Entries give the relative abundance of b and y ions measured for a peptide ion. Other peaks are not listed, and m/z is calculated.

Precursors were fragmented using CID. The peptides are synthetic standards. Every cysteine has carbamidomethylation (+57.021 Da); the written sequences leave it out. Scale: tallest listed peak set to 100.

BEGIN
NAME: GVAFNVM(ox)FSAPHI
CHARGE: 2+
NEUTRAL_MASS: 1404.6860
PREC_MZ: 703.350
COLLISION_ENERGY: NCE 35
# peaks
228.134 = 3 "b3"
269.161 = 29 "y2"
336.179 = 1 "y6(2+)"
366.214 = 34 "y3"
375.203 = 3 "b4"
409.697 = 1 "y7(2+)"
437.251 = 79 "y4"
459.231 = 1 "y8(2+)"
489.246 = 3 "b5"
516.253 = 2 "y9(2+)"
524.283 = 20 "y5"
588.314 = 8 "b6"
589.787 = 32 "y10(2+)"
625.305 = 21 "y11(2+)"
637.803 = 7 "b12(2+)"
671.351 = 38 "y6"
674.840 = 1 "y12(2+)"
735.349 = 9 "b7"
818.387 = 35 "y7"
882.418 = 12 "b8"
917.455 = 20 "y8"
969.450 = 100 "b9"
1031.498 = 27 "y9"
1040.487 = 37 "b10"
1137.540 = 1 "b11"
1178.566 = 9 "y10"
1249.603 = 4 "y11"
1274.599 = 1 "b12"
1348.672 = 1 "y12"
END

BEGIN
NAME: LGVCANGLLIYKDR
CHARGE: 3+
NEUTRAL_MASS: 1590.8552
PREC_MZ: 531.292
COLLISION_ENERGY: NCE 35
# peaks
171.113 = 3 "b2"
175.119 = 2 "y1"
270.181 = 3 "b3"
290.146 = 2 "y2"
291.156 = 1 "y4(2+)"
347.698 = 3 "y5(2+)"
404.240 = 3 "y6(2+)"
418.241 = 3 "y3"
430.212 = 5 "b4"
489.293 = 4 "y8(2+)"
501.249 = 2 "b5"
546.314 = 13 "y9(2+)"
581.304 = 7 "y4"
581.833 = 53 "y10(2+)"
615.292 = 1 "b6"
651.866 = 1 "b12(2+)"
661.848 = 100 "y11(2+)"
672.313 = 2 "b7"
694.388 = 6 "y5"
709.379 = 4 "b13(2+)"
711.382 = 30 "y12(2+)"
739.893 = 85 "y13(2+)"
785.397 = 3 "b8"
807.472 = 3 "y6"
898.482 = 3 "b9"
920.556 = 1 "y7"
977.578 = 1 "y8"
1011.566 = 1 "b10"
1091.621 = 1 "y9"
1162.658 = 1 "y10"
1174.629 = 1 "b11"
1322.688 = 1 "y11"
END

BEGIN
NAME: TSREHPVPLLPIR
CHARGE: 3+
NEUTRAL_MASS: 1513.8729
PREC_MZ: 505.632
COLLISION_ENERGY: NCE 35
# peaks
173.098 = 1 "b3(2+)"
175.119 = 1 "y1"
189.087 = 1 "b2"
288.203 = 1 "y2"
306.148 = 1 "b5(2+)"
306.216 = 1 "y5(2+)"
345.188 = 1 "b3"
354.675 = 94 "b6(2+)"
354.742 = 94 "y6(2+)"
385.256 = 6 "y3"
404.209 = 98 "b7(2+)"
404.276 = 98 "y7(2+)"
452.735 = 6 "b8(2+)"
452.803 = 6 "y8(2+)"
474.231 = 1 "b4"
498.340 = 9 "y4"
509.277 = 1 "b9(2+)"
521.332 = 3 "y9(2+)"
565.819 = 2 "b10(2+)"
611.290 = 19 "b5"
611.424 = 19 "y5"
614.346 = 1 "b11(2+)"
670.888 = 1 "b12(2+)"
708.342 = 100 "b6"
708.477 = 100 "y6"
807.411 = 37 "b7"
807.545 = 37 "y7"
904.464 = 1 "b8"
904.598 = 1 "y8"
1041.657 = 1 "y9"
END

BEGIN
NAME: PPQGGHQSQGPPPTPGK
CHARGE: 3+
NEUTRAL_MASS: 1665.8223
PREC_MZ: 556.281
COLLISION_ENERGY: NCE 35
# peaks
195.113 = 3 "b2"
204.134 = 7 "y2"
250.147 = 1 "y5(2+)"
287.640 = 4 "b6(2+)"
298.674 = 6 "y6(2+)"
301.187 = 81 "y3"
323.171 = 5 "b3"
347.200 = 39 "y7(2+)"
351.670 = 66 "b7(2+)"
375.711 = 5 "y8(2+)"
380.193 = 3 "b4"
395.186 = 45 "b8(2+)"
402.235 = 6 "y4"
437.214 = 8 "b5"
439.740 = 5 "y9(2+)"
459.215 = 78 "b9(2+)"
483.256 = 7 "y10(2+)"
487.726 = 95 "b10(2+)"
499.287 = 13 "y5"
536.252 = 27 "b11(2+)"
547.285 = 12 "y11(2+)"
574.273 = 72 "b6"
584.778 = 16 "b12(2+)"
596.340 = 32 "y6"
615.815 = 2 "y12(2+)"
633.305 = 4 "b13(2+)"
644.326 = 3 "y13(2+)"
672.836 = 10 "y14(2+)"
683.829 = 35 "b14(2+)"
693.393 = 71 "y7"
702.332 = 18 "b7"
732.355 = 17 "b15(2+)"
736.866 = 4 "y15(2+)"
750.414 = 100 "y8"
760.866 = 17 "b16(2+)"
785.392 = 20 "y16(2+)"
789.364 = 13 "b8"
878.473 = 17 "y9"
917.422 = 10 "b9"
965.505 = 20 "y10"
974.444 = 22 "b10"
1071.497 = 4 "b11"
1093.564 = 1 "y11"
1168.549 = 1 "b12"
1230.623 = 1 "y12"
1287.644 = 1 "y13"
1366.650 = 1 "b14"
END

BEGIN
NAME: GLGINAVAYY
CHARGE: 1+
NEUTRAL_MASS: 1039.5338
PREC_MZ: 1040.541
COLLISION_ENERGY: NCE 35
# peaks
341.218 = 1 "b4"
345.145 = 1 "y2"
416.182 = 1 "y3"
455.261 = 5 "b5"
515.250 = 1 "y4"
526.298 = 11 "b6"
586.287 = 1 "y5"
625.367 = 34 "b7"
696.404 = 35 "b8"
700.330 = 5 "y6"
813.414 = 2 "y7"
859.467 = 100 "b9"
870.436 = 2 "y8"
983.520 = 1 "y9"
END

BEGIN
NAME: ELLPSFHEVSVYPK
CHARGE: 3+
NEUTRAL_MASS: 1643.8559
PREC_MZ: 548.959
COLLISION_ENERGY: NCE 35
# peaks
204.118 = 1 "y3(2+)"
243.134 = 3 "b2"
244.166 = 1 "y2"
253.652 = 1 "y4(2+)"
297.168 = 1 "y5(2+)"
346.703 = 1 "y6(2+)"
356.218 = 2 "b3"
407.229 = 2 "y3"
411.224 = 1 "y7(2+)"
412.719 = 1 "b7(2+)"
453.271 = 1 "b4"
477.240 = 1 "b8(2+)"
479.753 = 2 "y8(2+)"
506.297 = 2 "y4"
540.303 = 2 "b5"
553.287 = 1 "y9(2+)"
570.290 = 1 "b10(2+)"
593.329 = 6 "y5"
596.803 = 11 "y10(2+)"
619.824 = 1 "b11(2+)"
645.330 = 100 "y11(2+)"
687.371 = 1 "b6"
692.398 = 1 "y6"
701.872 = 19 "y12(2+)"
749.882 = 1 "b13(2+)"
758.414 = 1 "y13(2+)"
821.440 = 1 "y7"
824.430 = 1 "b7"
953.473 = 1 "b8"
958.499 = 1 "y8"
1052.541 = 1 "b9"
1105.568 = 1 "y9"
1139.573 = 1 "b10"
1192.600 = 1 "y10"
1238.642 = 1 "b11"
END

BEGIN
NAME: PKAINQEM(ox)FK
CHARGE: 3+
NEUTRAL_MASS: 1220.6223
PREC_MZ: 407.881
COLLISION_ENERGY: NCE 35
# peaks
147.113 = 7 "y1"
149.100 = 1 "b3(2+)"
205.642 = 1 "b4(2+)"
226.155 = 24 "b2"
262.663 = 17 "b5(2+)"
285.633 = 1 "y4(2+)"
294.181 = 14 "y2"
297.192 = 5 "b3"
326.692 = 13 "b6(2+)"
349.663 = 22 "y5(2+)"
391.214 = 14 "b7(2+)"
406.684 = 1 "y6(2+)"
410.276 = 6 "b4"
441.217 = 48 "y3"
463.226 = 3 "y7(2+)"
464.731 = 5 "b8(2+)"
498.745 = 6 "y8(2+)"
524.319 = 19 "b5"
538.266 = 14 "b9(2+)"
562.792 = 23 "y9(2+)"
570.259 = 100 "y4"
652.378 = 3 "b6"
698.318 = 35 "y5"
781.420 = 1 "b7"
812.361 = 3 "y6"
925.445 = 1 "y7"
928.456 = 1 "b8"
996.482 = 1 "y8"
END

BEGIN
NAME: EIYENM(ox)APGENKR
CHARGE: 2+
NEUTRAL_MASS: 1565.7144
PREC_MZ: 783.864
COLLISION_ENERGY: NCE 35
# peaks
243.134 = 1 "b2"
303.214 = 1 "y2"
350.690 = 1 "y6(2+)"
386.209 = 1 "y7(2+)"
406.197 = 1 "b3"
417.257 = 11 "y3"
459.727 = 2 "y8(2+)"
516.748 = 14 "y9(2+)"
535.240 = 3 "b4"
546.299 = 2 "y4"
581.269 = 9 "y10(2+)"
603.321 = 6 "y5"
649.283 = 2 "b5"
662.801 = 59 "y11(2+)"
700.374 = 100 "y6"
719.343 = 14 "y12(2+)"
771.411 = 30 "y7"
796.318 = 2 "b6"
867.355 = 9 "b7"
918.446 = 12 "y8"
964.408 = 1 "b8"
1021.430 = 1 "b9"
1032.489 = 24 "y9"
1150.472 = 5 "b10"
1161.532 = 7 "y10"
1264.515 = 1 "b11"
1324.595 = 5 "y11"
1392.610 = 1 "b12"
1437.679 = 1 "y12"
END

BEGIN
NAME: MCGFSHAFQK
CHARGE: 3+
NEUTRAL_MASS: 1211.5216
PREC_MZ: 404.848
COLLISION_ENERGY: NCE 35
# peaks
138.089 = 1 "y2(2+)"
147.113 = 1 "y1"
247.142 = 1 "y4(2+)"
275.171 = 6 "y2"
292.078 = 14 "b2"
315.672 = 2 "y5(2+)"
349.100 = 1 "b3"
359.188 = 2 "y6(2+)"
360.633 = 9 "b6(2+)"
396.152 = 5 "b7(2+)"
422.240 = 3 "y3"
432.722 = 2 "y7(2+)"
461.233 = 100 "y8(2+)"
469.686 = 1 "b8(2+)"
493.277 = 7 "y4"
496.168 = 1 "b4"
541.248 = 80 "y9(2+)"
583.200 = 1 "b5"
630.336 = 1 "y5"
717.368 = 2 "y6"
720.259 = 1 "b6"
864.436 = 1 "y7"
921.458 = 1 "y8"
938.365 = 1 "b8"
END